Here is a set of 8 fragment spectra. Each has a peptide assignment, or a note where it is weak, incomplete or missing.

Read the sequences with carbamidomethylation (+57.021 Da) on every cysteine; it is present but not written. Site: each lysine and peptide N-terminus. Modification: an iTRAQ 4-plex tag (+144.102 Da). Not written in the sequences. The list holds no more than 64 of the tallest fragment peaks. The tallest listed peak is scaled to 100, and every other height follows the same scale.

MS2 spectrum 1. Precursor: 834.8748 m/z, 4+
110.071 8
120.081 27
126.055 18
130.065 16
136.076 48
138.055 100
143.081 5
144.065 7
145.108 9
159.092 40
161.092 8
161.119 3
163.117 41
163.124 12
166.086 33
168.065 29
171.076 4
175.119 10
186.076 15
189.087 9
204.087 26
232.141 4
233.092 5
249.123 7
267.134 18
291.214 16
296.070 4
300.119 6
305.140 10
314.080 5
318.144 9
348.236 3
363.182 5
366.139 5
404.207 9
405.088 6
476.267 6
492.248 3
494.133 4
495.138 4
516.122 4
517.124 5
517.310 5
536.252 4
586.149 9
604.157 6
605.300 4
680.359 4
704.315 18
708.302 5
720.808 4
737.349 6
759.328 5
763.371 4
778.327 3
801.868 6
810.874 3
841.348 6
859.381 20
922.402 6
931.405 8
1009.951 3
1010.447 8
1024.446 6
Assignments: -
ID: unidentified

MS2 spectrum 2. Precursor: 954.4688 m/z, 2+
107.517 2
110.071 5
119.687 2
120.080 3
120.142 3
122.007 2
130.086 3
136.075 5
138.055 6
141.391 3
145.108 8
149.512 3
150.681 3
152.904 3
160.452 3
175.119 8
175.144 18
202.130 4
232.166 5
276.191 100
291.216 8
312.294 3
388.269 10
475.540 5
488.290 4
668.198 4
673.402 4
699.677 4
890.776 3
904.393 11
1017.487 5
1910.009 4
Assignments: -
ID: not identified

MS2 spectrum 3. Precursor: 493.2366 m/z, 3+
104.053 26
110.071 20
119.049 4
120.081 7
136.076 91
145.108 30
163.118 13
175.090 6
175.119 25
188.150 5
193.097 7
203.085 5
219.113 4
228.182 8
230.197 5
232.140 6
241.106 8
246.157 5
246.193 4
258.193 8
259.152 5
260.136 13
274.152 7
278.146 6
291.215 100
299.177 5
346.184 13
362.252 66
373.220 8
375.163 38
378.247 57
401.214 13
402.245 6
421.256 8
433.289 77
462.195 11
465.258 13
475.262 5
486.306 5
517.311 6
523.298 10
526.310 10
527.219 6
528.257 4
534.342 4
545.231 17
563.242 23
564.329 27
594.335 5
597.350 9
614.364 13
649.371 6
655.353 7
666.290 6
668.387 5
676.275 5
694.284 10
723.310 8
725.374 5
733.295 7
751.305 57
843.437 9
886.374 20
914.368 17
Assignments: -
ID: no confident match

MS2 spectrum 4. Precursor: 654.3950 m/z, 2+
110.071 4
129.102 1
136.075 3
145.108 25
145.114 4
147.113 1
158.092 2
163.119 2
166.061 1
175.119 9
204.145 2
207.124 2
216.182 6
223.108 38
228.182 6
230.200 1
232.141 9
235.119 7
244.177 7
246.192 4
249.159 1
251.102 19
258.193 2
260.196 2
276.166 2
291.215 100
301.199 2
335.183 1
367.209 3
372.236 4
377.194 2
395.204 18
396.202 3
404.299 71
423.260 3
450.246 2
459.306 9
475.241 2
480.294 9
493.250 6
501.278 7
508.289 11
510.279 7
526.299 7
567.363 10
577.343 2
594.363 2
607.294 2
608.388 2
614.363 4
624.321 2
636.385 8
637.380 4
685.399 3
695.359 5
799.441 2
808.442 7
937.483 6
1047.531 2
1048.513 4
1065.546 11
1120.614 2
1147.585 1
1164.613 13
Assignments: -
ID: none found

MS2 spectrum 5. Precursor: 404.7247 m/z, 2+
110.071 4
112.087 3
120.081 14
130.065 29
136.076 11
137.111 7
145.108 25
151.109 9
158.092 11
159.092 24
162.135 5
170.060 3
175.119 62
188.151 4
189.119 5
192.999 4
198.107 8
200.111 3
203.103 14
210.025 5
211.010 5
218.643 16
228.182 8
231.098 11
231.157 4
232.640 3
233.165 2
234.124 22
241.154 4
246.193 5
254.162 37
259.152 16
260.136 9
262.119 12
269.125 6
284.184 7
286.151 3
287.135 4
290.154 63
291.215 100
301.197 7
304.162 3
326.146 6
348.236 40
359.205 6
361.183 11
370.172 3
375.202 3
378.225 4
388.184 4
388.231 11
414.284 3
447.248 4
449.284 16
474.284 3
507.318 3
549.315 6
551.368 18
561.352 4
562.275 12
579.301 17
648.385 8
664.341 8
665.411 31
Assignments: -
ID: no reliable match

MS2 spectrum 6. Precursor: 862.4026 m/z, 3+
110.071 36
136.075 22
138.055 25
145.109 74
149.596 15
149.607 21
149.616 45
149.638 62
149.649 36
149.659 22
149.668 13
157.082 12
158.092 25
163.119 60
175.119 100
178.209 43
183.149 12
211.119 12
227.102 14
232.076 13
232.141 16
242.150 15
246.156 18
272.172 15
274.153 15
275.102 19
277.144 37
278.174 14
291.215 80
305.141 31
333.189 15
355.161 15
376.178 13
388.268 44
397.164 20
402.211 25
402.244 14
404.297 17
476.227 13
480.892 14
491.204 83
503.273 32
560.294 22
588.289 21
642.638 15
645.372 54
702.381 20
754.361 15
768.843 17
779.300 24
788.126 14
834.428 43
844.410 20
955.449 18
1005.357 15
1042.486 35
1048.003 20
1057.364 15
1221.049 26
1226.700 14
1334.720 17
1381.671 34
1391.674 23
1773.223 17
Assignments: 175.119 (y1 +R); 246.156 (y2 +A); 503.273 (y4 +WA); 1042.486 (y8); 1381.671 (y11 +PLE); 1048.003 (y17²⁺); 305.141 (b1 +C); 376.178 (b2 +A); 491.204 (b3 +D); 158.092 (y1-NH3); 277.144 (a1); 110.071 (imm(H)); 145.109 (tag ion)
ID: CADVSNPCRPLEHCIEWAAR 90%

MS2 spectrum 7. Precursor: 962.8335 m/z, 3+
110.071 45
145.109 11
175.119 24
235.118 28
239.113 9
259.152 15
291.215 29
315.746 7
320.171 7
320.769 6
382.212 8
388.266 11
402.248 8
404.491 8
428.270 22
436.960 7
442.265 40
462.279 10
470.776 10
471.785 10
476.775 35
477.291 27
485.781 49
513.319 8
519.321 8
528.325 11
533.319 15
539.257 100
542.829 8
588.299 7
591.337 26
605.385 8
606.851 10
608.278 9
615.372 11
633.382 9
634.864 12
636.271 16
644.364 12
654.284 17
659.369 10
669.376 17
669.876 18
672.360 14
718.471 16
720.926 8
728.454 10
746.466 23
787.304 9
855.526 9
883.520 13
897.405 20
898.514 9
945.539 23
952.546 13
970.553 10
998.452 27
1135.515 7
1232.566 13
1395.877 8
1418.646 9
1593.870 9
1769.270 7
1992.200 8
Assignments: -
ID: unknown

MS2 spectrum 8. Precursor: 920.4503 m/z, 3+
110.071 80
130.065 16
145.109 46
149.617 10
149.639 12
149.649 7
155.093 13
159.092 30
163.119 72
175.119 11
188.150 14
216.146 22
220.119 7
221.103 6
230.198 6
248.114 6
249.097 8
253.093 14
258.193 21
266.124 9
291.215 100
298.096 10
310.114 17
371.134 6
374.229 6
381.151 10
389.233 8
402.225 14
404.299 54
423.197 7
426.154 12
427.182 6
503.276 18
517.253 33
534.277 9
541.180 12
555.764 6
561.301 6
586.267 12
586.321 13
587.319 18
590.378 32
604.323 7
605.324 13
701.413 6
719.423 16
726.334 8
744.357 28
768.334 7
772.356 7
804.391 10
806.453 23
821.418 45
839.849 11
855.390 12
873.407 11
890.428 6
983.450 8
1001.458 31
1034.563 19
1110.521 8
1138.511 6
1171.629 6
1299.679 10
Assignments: -
ID: no confident match

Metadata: The sample originates from Mus musculus. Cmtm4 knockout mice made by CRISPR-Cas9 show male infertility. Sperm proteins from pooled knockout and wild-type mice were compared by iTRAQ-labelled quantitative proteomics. Sample conditions: material: sperm; itraq mix: Cmtm4 knockout and wild type. The peptides come from proteins digested with trypsin. Source instrument: Q Exactive.